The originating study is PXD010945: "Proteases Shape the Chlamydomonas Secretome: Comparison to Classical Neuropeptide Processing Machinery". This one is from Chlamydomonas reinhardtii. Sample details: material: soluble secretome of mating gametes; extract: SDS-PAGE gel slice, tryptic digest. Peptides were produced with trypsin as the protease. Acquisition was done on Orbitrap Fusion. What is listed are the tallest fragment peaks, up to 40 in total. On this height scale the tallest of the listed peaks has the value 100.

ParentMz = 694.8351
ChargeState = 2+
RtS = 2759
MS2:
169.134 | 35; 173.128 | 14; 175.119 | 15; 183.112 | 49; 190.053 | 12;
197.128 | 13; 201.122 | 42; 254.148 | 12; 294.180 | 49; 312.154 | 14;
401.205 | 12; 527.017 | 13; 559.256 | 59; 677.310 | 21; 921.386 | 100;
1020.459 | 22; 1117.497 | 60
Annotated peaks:
  175.12 y1 +R
  677.31 y6
  921.39 y8 +DE
  1020.46 y9 +V
  1117.50 y10 +P
  559.26 y10^2+
  201.12 b2 +LS
  183.11 b2-H2O
  254.15 b3-H2O
  173.13 a2
  169.13 internal PV-CO
  197.13 internal PV
  312.15 internal PVD
Ranking:
* LSAPVDESAQTDR (0.99)
PTMs: none
Molecular formula: C56H93N17O24
Calculated mass: 1387.6579 Da
Explained intensity: 84%
Protein: MEKHLA domain-containing protein (CHLRE_03g186000v5, A0A2K3DY23)
Measured neutral mass: 1387.656 Da
Stretches of unproven order: L1-S2, D6-E7, S8-D12